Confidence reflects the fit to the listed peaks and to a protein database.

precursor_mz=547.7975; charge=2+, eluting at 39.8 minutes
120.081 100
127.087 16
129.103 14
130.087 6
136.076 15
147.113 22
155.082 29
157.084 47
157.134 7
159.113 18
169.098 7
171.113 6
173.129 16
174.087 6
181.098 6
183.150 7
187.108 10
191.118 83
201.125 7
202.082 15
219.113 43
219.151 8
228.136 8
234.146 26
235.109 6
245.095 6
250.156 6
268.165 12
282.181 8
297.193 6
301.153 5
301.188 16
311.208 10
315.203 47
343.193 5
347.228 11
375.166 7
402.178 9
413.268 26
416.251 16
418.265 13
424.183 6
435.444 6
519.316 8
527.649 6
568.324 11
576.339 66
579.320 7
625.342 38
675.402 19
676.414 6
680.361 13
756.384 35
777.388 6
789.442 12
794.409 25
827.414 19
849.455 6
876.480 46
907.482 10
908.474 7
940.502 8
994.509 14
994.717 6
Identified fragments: 147.113 = y1+, 234.146 = y2+, 347.228 = y3+, 418.265 = y4+, 519.316 = y5+, 576.339 = y6+, 675.402 = y7+, 789.442 = y8+, 876.480 = y9+, 219.113 = b2+, 129.103 = y1-H2O+, 130.087 = y1-NH3+, 402.178 = b4-H2O+, 191.118 = a2+, 173.129 = internal IS-CO, 174.087 = internal SN-CO, 201.125 = internal IS, 202.082 = internal SN, 235.109 = internal FS, 301.153 = internal SNV, 120.081 = immonium F
Candidates:
- AFSNVGTAISK | 99%
PTMs: none
Theoretical neutral mass: 1093.5768 Da
Precursor mass error: +3.4 ppm
Bonds covered: 9 of 10
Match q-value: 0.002
Protein: Tumor protein D53 (TPD52L1, Q16890)
Termini: one end was not made by the enzyme

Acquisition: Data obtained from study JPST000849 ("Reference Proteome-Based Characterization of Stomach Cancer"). Biological source: Homo sapiens. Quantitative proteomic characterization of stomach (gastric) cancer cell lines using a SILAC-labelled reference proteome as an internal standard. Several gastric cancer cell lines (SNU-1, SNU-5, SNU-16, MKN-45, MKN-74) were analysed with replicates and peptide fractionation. Sample details: strain: MKN-74; material: cells; health: stomach cancer; fraction: fraction 7. Digestion enzyme: trypsin. The peptide ions were fragmented by HCD; the mass spectrometer was Q Exactive.